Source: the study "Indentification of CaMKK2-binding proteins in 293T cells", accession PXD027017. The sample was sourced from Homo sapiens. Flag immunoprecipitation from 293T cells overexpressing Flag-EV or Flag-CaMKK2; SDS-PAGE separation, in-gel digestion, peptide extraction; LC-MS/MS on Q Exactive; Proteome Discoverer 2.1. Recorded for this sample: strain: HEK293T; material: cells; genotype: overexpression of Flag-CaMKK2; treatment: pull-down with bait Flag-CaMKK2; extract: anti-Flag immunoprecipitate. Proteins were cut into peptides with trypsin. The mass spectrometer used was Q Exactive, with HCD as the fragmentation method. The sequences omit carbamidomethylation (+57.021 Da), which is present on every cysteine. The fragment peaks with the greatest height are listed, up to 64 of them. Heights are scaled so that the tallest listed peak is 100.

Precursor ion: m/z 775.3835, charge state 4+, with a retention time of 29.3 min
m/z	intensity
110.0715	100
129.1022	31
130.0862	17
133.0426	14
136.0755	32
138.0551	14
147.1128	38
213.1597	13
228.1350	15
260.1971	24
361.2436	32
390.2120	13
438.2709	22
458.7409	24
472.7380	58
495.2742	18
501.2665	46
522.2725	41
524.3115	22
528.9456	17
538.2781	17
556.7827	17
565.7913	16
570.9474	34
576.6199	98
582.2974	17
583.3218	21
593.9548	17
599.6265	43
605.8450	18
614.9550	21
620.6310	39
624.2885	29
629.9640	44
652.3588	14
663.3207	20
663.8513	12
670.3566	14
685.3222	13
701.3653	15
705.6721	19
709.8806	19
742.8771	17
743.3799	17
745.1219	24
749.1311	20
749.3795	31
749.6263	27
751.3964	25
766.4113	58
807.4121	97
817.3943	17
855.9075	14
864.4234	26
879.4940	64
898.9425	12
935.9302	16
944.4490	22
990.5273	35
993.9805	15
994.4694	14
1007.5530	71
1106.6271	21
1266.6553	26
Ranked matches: no reliable match
Measured neutral mass: 3097.505 Da